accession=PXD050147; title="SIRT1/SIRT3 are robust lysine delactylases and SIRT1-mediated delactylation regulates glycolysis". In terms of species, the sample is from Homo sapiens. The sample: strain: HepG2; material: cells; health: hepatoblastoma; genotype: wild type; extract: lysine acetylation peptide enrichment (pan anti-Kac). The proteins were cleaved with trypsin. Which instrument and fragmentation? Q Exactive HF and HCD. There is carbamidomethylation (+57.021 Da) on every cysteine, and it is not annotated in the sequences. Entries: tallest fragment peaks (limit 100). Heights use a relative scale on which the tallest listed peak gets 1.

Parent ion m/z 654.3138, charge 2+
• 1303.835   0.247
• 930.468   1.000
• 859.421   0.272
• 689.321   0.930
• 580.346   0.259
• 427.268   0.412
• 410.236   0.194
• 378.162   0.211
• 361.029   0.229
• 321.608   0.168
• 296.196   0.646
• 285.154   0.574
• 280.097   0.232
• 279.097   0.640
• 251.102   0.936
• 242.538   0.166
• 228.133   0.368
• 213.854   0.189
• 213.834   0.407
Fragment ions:
ion	m/z
y6	689.321
y7	859.421
y8	930.468
b2	279.097
b3	378.162
a2	251.102
int. K[Acetyl]G	228.133
Proposed peptides:
1. DYVAK[Acetyl]GEDVNR (90%)
Modifications: acetylation on K5
Formula: C55H86N16O21
Calculated mass: 1306.6153 Da
Mass error: -1.8 ppm
Share of listed intensity explained: 54%
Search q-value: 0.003
From protein: Myotrophin (MTPN, P58546)
Organism: Homo sapiens
Order taken from the database: D1-Y2, G6-R11